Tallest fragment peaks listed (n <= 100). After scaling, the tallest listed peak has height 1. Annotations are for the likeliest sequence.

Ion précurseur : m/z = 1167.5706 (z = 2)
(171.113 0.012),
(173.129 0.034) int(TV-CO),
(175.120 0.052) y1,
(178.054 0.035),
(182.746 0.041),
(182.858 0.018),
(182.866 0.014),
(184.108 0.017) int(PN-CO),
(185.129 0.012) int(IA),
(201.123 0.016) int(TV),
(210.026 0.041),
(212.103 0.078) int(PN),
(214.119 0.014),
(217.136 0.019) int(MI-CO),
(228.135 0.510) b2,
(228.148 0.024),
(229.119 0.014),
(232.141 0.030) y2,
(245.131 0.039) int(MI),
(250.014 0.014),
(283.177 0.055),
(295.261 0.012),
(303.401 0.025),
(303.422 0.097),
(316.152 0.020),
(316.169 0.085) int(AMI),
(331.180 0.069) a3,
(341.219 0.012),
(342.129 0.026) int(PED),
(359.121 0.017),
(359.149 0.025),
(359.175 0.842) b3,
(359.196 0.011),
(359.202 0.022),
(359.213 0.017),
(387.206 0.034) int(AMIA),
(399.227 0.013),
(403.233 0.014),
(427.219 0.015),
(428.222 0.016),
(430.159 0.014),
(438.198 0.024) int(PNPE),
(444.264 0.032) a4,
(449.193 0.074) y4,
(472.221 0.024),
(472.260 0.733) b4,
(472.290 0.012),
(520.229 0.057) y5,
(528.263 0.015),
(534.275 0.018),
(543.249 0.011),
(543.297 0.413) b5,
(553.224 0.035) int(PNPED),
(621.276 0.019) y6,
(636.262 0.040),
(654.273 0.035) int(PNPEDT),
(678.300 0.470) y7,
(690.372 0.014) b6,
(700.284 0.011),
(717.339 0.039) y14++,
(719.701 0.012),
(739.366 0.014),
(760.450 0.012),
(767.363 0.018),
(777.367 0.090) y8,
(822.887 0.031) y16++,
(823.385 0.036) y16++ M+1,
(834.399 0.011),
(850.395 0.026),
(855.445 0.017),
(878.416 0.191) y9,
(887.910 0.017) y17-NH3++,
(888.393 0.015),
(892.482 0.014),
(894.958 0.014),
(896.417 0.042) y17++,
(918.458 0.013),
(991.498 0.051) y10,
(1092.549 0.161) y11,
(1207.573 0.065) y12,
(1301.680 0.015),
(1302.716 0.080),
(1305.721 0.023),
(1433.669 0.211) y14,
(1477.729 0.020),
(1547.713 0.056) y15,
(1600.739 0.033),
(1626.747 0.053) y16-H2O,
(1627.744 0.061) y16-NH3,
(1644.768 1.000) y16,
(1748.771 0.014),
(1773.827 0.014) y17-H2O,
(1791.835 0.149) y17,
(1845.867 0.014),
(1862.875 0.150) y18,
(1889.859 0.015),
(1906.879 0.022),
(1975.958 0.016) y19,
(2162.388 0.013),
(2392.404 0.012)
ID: [Carbamyl]-LAMIAFPNPEDTITVGTAGC[Carbamidomethyl]GR
Certainty: 0.90
Competing matches: none found
PTMs: carbamylation on the N-terminus and carbamidomethylation on C20 | Chemical formula: C99H160N28O33S2 | Theoretical neutral mass: 2333.1144 Da | Order taken from the database: L1-A2, P9-E10, G19-C20

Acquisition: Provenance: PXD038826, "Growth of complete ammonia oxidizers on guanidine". Sample source (organism): Candidatus Nitrospira inopinata. Proteins were digested with trypsin. Instrument used: Q Exactive HF. Fragmentation used: HCD.